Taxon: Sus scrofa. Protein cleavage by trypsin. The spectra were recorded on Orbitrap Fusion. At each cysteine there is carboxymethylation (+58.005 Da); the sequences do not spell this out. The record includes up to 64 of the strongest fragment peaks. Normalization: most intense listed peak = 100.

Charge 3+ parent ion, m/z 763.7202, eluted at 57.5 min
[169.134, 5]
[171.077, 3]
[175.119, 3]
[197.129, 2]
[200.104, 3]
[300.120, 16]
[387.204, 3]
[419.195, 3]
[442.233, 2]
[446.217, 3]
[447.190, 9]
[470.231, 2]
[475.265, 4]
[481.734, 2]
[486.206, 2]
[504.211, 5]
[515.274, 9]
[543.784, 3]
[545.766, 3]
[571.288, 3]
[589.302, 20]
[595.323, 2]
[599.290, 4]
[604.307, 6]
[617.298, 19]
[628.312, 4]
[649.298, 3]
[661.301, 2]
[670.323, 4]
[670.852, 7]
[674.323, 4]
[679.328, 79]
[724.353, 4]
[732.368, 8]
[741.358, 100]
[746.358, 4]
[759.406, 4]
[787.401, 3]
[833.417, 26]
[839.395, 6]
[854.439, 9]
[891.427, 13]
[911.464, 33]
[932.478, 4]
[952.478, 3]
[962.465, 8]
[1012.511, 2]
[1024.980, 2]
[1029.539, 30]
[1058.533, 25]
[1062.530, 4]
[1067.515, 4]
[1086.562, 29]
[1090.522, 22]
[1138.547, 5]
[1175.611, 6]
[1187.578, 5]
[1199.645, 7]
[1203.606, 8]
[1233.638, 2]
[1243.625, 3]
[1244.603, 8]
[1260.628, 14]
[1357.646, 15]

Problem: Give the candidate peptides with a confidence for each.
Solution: AYREELEAQLGPVTQETQAR 99%

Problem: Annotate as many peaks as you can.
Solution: 175.119: y(1) | 475.265: y(4) | 604.307: y(5) | 732.368: y(6) | 833.417: y(7) | 932.478: y(8) | 1029.539: y(9) | 515.274: y(9)++ | 1086.562: y(10) | 543.784: y(10)++ | 1199.645: y(11) | 649.298: b(5) | 891.427: b(7) | 446.217: b(7)++ | 962.465: b(8) | 481.734: b(8)++ | 1090.522: b(9) | 545.766: b(9)++ | 1203.606: b(10) | 1260.628: b(11) | 1012.511: y(9)-NH3 | 1062.530: a(9) | 1175.611: a(10) | 169.134: int. PV-CO | 197.129: int. PV | 200.104: int. AQ | 442.233: int. LEAQ